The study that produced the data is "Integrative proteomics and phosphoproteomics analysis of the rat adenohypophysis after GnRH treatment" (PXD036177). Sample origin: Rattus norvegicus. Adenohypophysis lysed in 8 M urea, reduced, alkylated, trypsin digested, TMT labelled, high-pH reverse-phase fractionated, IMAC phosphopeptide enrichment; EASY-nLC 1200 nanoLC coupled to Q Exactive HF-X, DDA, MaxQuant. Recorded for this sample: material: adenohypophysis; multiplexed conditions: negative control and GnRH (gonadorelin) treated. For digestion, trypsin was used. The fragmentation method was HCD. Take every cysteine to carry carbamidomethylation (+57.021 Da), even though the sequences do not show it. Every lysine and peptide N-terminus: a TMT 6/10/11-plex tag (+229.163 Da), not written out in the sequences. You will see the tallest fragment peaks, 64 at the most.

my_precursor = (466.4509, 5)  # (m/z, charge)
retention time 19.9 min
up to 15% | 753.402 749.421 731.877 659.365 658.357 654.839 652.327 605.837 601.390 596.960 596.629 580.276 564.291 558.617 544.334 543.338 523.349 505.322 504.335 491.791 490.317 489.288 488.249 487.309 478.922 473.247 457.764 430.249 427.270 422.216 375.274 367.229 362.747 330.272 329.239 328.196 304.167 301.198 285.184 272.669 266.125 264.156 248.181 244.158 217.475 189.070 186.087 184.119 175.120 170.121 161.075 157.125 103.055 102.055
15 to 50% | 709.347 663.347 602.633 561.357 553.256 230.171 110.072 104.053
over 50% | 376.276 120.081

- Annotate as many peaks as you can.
  E immonium (102.055); H immonium (110.072); F immonium (120.081); b1^2 (184.119); tag ion (230.171); b3^3 (285.184); b4^3 (328.196); b2^2 (362.747); b1 (367.229); y1 (376.276); b3^2 (427.270); int KE (487.309); b8^3 (488.249); b4^2 (491.791); y2 (523.349); b10^3 (564.291); b11^3 (602.633); b6^2 (605.837); b7-17^2 (654.839); b7^2 (663.347); b8^2 (731.877); y4 (753.402)

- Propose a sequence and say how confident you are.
  HKEENNDHLDDFK
ID confidence: secure, 99%

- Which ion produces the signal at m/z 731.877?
  Assignment for m/z 731.877: b8^2, i.e. the first 8 residues (HKEENNDH), charge 2+.

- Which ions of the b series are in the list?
  b1, b2, b3, b4, b6, b7, b8, b10 and b11.